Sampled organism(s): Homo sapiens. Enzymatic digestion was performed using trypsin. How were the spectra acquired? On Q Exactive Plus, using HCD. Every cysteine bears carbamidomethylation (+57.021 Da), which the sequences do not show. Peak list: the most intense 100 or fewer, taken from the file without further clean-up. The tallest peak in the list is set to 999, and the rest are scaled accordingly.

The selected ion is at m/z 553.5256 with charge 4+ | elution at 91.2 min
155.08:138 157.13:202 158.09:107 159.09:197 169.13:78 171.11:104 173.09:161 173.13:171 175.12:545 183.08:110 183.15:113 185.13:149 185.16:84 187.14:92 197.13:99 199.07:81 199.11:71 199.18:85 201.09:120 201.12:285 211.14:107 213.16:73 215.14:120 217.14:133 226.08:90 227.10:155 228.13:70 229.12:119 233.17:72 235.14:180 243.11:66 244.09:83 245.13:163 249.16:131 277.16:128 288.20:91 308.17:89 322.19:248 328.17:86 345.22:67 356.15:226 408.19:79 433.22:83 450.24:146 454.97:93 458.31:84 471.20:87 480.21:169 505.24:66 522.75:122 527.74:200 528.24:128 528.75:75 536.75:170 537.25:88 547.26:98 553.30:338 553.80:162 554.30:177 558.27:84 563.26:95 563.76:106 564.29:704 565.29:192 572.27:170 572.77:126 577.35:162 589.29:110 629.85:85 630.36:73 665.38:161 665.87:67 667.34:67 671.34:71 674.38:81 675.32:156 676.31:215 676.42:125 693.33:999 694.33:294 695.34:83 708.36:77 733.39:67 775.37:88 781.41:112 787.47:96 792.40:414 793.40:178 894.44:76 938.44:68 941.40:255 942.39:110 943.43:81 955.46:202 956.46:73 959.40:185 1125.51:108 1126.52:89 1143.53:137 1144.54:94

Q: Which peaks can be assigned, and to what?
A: y1 +R at 175.12 | y2 +F at 322.19 | y3 +Q at 450.24 | y4 +N at 564.29 | y5 +E at 693.33 | y6 +V at 792.40 | y7 +Y at 955.46 | b2 +EA at 201.09 | b9 at 959.40 | b9^2+ at 480.21 | b10^2+ +L at 536.75 | b11 +A at 1143.53 | b11^2+ at 572.27 | y1-NH3 at 158.09 | y3-NH3 at 433.22 | y4-NH3 at 547.26 | y5-H2O at 675.32 | y5-NH3 at 676.31 | y6-NH3 at 775.37 | y7-NH3 at 938.44 | b2-H2O at 183.08 | b9-H2O at 941.40 | b9-NH3 at 942.39 | b9-H2O^2+ at 471.20 | b10-H2O^2+ at 527.74 | b11-H2O at 1125.51 | b11-H2O^2+ at 563.26 | b11-NH3^2+ at 563.76 | a2 at 173.09 | int. LA-CO at 157.13 | int. LA at 185.13 | int. VE-CO at 201.12 | int. EN-H2O at 226.08 | int. NL at 228.13 | int. VE at 229.12 | int. NQ at 243.11 | int. EN at 244.09 | int. LY-CO at 249.16 | int. LY at 277.16 | b10-H2O^2+ iso1 at 528.24 | b10^2+ iso1 at 537.25 | y4 iso1 at 565.29 | b11^2+ iso1 at 572.77 | y5 iso1 at 694.33 | y5 iso2 at 695.34 | y6 iso1 at 793.40 | y7 iso1 at 956.46 | b11-H2O iso1 at 1126.52 | b11 iso1 at 1144.54

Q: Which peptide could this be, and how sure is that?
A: {"EAGSQKDENLALYVENQFR": "very high, 99%"}

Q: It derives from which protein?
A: Transferrin receptor protein 1 (TFRC, P02786), residues 156 to 174.

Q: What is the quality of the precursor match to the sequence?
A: m/z calculated: 553.5224. Resulting error: +5.8 ppm.